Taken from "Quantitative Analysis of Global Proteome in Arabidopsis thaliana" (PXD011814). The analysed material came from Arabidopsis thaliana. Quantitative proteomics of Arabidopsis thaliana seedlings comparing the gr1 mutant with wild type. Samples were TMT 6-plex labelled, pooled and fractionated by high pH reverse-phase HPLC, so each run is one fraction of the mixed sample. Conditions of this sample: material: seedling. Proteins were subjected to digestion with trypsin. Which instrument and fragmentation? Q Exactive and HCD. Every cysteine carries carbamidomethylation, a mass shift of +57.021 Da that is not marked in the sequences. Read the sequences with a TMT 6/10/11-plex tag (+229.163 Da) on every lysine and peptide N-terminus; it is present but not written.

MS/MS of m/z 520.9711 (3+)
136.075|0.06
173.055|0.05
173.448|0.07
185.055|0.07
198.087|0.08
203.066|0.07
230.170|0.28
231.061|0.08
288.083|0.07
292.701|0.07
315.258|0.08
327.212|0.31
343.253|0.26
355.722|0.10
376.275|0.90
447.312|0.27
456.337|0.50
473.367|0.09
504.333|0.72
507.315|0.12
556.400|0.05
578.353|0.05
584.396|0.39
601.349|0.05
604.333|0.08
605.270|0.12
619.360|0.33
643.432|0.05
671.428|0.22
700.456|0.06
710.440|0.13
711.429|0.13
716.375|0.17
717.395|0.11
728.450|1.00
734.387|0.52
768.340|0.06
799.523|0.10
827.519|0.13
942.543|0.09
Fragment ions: 173.06 internal-DG, 203.07 internal-DD-CO, 230.17 cleaved tag, 231.06 internal-DD, 288.08 internal-DDG, 315.26 a1, 343.25 b1, 376.28 y1, 447.31 y2, 456.34 b2, 504.33 y3, 556.40 a3, 584.40 b3, 601.35 y4-H2O, 619.36 y4, 643.43 a4, 671.43 b4, 700.46 a5, 710.44 b5-H2O, 711.43 b5-NH3, 716.38 y5-H2O, 728.45 b5, 734.39 y5, 799.52 a6, 827.52 b6, 942.54 b7
Shortlist:
  LIQSGVDDGAK (99%)
Molecular formula: C62[13C]8H119N15[15N]2O22
Error: -0.6 ppm
Intensity explained: 83%
Backbone bonds with an ion: 10 of 10
Neutral mass: 1559.891 Da